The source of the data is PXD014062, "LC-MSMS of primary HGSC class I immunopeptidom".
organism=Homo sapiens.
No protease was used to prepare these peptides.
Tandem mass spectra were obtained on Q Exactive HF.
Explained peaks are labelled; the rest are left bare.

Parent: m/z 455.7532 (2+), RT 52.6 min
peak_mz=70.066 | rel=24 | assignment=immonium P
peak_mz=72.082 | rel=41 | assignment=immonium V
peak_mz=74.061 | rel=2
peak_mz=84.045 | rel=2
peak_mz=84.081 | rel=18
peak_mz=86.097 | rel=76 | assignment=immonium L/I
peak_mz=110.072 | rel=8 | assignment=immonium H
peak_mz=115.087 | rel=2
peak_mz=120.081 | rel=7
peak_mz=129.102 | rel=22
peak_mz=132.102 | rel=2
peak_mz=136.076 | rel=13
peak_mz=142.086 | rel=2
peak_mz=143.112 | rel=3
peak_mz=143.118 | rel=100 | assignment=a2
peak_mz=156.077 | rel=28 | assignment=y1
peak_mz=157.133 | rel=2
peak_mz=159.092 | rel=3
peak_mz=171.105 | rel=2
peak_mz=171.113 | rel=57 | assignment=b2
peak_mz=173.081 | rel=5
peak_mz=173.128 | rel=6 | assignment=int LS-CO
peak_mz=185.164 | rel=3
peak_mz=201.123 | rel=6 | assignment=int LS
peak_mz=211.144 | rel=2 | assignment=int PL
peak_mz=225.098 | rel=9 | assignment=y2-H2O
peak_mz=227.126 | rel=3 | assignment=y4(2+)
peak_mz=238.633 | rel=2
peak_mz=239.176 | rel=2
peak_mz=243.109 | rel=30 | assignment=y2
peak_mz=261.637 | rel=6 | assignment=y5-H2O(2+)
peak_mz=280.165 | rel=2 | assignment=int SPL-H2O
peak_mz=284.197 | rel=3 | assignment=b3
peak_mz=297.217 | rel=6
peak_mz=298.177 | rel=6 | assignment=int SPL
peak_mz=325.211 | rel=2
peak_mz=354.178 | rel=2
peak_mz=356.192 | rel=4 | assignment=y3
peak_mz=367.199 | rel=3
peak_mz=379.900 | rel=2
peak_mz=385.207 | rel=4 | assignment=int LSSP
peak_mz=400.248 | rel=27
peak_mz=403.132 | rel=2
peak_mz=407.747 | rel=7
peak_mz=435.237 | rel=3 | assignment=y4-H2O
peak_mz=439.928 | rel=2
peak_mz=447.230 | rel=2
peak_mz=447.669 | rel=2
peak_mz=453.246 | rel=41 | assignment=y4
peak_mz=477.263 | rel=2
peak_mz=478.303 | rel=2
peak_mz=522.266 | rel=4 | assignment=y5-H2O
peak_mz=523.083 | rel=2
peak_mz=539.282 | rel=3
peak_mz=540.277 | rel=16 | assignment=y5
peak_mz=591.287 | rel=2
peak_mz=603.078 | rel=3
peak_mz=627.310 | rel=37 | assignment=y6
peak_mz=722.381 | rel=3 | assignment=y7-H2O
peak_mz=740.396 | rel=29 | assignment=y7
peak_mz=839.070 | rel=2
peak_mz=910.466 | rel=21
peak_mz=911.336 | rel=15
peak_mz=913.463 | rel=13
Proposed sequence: AVLSSPLSH
Certainty: 0.99
PTMs: none; Share of listed intensity explained: 72%; Bonds covered: 7 of 8; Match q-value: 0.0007; Organism: Homo sapiens; Measured neutral mass: 909.492 Da; Stretches of unproven order: A1-V2